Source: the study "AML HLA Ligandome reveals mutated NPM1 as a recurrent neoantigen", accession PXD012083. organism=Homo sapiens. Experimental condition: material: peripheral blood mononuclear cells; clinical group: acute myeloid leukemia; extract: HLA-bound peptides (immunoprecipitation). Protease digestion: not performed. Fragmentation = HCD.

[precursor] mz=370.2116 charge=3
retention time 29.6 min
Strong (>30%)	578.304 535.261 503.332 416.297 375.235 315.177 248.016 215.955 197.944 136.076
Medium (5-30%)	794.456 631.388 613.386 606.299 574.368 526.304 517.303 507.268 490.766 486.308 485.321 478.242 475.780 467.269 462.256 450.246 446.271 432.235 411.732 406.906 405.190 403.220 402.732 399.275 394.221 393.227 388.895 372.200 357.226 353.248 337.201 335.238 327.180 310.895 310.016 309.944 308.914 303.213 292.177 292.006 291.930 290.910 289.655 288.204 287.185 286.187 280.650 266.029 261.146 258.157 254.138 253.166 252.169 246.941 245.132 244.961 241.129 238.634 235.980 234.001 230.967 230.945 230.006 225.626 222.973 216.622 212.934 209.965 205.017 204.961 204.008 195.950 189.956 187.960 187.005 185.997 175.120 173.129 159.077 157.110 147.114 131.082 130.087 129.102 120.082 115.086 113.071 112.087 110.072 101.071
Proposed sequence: GTRYGASLRK (confidence 99%)
Monoisotopic mass: 1107.6149 Da
Precursor mass error: -1.7 ppm
Share of listed intensity explained: 45%
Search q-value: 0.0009
Protein match: Large ribosomal subunit protein eL43 (RPL37A, P61513)
Protein positions: 15-24
Organism: Homo sapiens
Neutral mass: 1107.613 Da
Order taken from the database: none
Fragment matches: imm R-NH3 = 112.087; y1-H2O = 129.102; y1-NH3 = 130.087; a2 = 131.082; imm Y = 136.076; y1 = 147.114; b2 = 159.077; y4(2+) = 252.169; y2-NH3 = 286.187; a3 = 287.185; y2 = 303.213; b3 = 315.177; int(SLR) = 357.226; y3-NH3 = 399.275; y3 = 416.297; a4 = 450.246; y8-NH3(2+) = 467.269; y8(2+) = 475.780; b4 = 478.242; y4-H2O = 485.321; y4-NH3 = 486.308; y4 = 503.332; a5 = 507.268; y9-H2O(2+) = 517.303; y9(2+) = 526.304; b5 = 535.261; y5 = 574.368; a6 = 578.304; b6 = 606.299; y6 = 631.388; y7 = 794.456